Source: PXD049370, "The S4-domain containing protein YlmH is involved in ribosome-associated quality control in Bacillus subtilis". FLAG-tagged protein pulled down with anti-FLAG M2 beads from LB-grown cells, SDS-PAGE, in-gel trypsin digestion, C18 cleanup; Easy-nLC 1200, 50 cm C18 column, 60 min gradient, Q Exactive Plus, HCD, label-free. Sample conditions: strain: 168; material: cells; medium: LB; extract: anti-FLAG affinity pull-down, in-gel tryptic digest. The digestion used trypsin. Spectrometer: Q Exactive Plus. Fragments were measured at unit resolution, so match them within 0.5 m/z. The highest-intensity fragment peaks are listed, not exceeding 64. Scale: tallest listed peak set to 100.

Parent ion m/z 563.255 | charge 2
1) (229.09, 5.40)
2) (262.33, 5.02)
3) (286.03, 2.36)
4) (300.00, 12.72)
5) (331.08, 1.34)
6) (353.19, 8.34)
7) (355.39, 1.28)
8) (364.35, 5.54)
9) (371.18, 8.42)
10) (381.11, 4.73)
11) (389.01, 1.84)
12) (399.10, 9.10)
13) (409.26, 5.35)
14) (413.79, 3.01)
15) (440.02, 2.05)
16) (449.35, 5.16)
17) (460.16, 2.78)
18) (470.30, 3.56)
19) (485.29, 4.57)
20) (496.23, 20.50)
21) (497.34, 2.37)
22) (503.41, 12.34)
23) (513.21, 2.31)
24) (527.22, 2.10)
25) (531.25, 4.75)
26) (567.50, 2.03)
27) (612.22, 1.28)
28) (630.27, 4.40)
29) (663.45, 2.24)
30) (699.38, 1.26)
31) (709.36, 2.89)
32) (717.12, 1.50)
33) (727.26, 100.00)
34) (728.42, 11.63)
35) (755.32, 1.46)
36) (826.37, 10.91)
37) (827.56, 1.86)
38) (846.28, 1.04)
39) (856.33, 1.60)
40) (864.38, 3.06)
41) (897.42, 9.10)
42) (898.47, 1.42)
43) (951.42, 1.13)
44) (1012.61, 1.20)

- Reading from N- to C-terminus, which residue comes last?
  Arginine (R)

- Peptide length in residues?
  Residue count: 10.

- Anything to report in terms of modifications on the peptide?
  Yes, the following: carbamidomethylation on C5 and oxidation on M8.

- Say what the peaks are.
  y2	262.33
y3	409.26
y4	496.23
y6	727.26
y6(2+)	364.35
y7	826.37
y7(2+)	413.79
y8	897.42
y8(2+)	449.35
b2	229.09
b3	300.00
b4	399.10
b6	630.27
b8	864.38
b9	951.42
y6-H2O	709.36
b4-H2O	381.11
a4	371.18
a5	531.25
y4 isotope	497.34
y6 isotope	728.42
y7 isotope	827.56
y8 isotope	898.47

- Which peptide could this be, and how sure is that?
  LDAVC[Carbamidomethyl]ASM[Oxidation]SR (high, 99%)

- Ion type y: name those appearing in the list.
  y2, y3, y4, y6, y7 and y8.

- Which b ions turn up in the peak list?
  b2, b3, b4, b6, b8 and b9.

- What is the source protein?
  Ribosome-associated protein quality control protein P2 (rqcP2, P71020), residues 183 to 192.